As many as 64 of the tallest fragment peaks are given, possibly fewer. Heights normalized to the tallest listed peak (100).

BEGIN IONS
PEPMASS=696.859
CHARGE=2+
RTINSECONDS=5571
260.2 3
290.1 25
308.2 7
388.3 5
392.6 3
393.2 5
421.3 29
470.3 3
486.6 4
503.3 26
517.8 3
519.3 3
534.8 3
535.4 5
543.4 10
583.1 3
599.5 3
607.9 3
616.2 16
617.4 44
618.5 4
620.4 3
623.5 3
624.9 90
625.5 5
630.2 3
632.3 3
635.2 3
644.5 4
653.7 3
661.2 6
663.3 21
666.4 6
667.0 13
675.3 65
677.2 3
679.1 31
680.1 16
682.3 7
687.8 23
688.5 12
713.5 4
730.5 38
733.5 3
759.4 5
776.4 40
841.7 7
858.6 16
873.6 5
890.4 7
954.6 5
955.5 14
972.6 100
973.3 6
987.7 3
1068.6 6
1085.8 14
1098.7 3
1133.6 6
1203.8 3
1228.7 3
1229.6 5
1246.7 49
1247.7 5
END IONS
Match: (+43.01)-TYINQLNDQIK [probable, 90%]
PTMs: carbamylation on the N-terminus | Elemental formula: C60H97N17O21 | Calculated mass: 1391.7045 Da | Matched intensity: 71% | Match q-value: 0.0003 | Protein match: 2,3-bisphosphoglycerate-independent phosphoglycerate mutase (gpmI, P39773) | Protein positions: 162-172 | Organism: Bacillus subtilis | Measured neutral mass: 1391.703 Da | Residues the ladder does not order: none
Ions assigned:
260.2 y2
290.1 b2-H2O
308.2 b2
388.3 y3
393.2 a3
421.3 b3
503.3 y4
535.4 b4
543.4 y9 2+
617.4 y5
618.5 y5 13C
624.9 y10 2+
663.3 b5
687.8 parent-H2O 2+
713.5 y6-NH3
730.5 y6
759.4 b6-NH3
776.4 b6
858.6 y7
873.6 b7-NH3
890.4 b7
954.6 y8-H2O
955.5 y8-NH3
972.6 y8
1068.6 y9-NH3
1085.8 y9
1133.6 b9
1228.7 b10-H2O
1229.6 b10-NH3
1246.7 b10
1247.7 b10 13C

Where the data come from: Sample source (organism): Bacillus subtilis subsp. subtilis str. 168. Recorded for this sample: strain: 168 trp+; material: cells; extract: Lys-C digest; method: LTQ Orbitrap Elite, CID. Which fragmentation method? CID. Fragment m/z values are accurate only to about 0.5.